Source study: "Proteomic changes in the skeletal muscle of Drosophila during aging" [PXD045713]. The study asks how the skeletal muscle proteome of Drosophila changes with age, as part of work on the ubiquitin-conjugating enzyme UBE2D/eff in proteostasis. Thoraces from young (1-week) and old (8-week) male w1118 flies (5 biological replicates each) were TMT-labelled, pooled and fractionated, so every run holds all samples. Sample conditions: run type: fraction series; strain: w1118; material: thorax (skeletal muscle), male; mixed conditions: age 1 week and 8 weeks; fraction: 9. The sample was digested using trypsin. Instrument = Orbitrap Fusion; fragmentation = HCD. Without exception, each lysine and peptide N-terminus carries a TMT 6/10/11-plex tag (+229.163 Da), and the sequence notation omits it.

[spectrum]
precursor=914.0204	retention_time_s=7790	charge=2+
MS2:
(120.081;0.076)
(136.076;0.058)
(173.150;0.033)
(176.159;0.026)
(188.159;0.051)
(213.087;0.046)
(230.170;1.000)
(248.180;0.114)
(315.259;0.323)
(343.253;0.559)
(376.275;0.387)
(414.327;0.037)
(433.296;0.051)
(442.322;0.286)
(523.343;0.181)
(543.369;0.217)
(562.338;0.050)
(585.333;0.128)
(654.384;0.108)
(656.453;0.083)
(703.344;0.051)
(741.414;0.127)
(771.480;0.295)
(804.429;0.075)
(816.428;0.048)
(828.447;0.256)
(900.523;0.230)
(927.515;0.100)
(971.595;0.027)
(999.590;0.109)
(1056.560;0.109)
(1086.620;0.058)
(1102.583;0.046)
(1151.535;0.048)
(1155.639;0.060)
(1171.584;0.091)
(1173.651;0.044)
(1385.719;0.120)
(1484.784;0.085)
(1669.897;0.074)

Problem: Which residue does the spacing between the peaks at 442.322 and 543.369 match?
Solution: The gap amounts to 101.047; the matching residue is threonine (T) at residue mass 101.048.

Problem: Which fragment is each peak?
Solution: imm F = 120.081; tag ion = 230.170; a1 = 315.259; b1 = 343.253; y1 = 376.275; a2 = 414.327; b2 = 442.322; y2 = 523.343; b3 = 543.369; y3 = 654.384; b4 = 656.453; y4 = 741.414; b5 = 771.480; y5 = 828.447; b6 = 900.523; y6 = 927.515; a7 = 971.595; b7 = 999.590; y7 = 1056.560; b8 = 1086.620; b9-H2O = 1155.639; y8 = 1171.584; b9 = 1173.651; y10 = 1385.719; y11 = 1484.784

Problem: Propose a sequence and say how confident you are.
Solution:
- IVTLDEVSSMFK (firm)